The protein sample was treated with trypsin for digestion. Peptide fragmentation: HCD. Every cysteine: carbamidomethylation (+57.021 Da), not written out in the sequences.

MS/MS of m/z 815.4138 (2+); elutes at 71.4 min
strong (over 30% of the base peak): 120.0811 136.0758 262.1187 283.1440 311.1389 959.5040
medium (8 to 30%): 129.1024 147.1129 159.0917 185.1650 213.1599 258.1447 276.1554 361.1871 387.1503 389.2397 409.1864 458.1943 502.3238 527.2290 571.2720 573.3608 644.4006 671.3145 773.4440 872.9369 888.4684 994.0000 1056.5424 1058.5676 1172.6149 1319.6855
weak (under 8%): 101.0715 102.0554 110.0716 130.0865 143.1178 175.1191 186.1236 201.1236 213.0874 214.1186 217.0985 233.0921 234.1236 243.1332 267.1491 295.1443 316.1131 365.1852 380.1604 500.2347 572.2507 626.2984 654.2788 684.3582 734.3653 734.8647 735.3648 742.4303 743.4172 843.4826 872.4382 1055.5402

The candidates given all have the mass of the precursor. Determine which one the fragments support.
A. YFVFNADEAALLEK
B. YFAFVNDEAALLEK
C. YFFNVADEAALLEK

(C)

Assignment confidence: 0.99
Labelled peaks:
283.14  a2
120.08  F immonium
136.08  Y immonium
311.14  b2
959.50  y9
262.12  int FN
888.47  y8
1058.57  y10
389.24  y3
502.32  y4
129.10  y1-H2O
1172.61  y11
147.11  y1
1319.69  y12
361.19  int FNV
773.44  y7
409.19  int FFN
573.36  y5
258.14  y2-H2O
671.31  b5
644.40  y6
387.15  int ADEA
276.16  y2
572.25  b4
186.12  int NV-CO
267.15  int FF-CO
130.09  y1-NH3
102.06  E immonium
234.12  int FN-CO
295.14  int FF
243.13  int LE
214.12  int NV
316.11  int ADE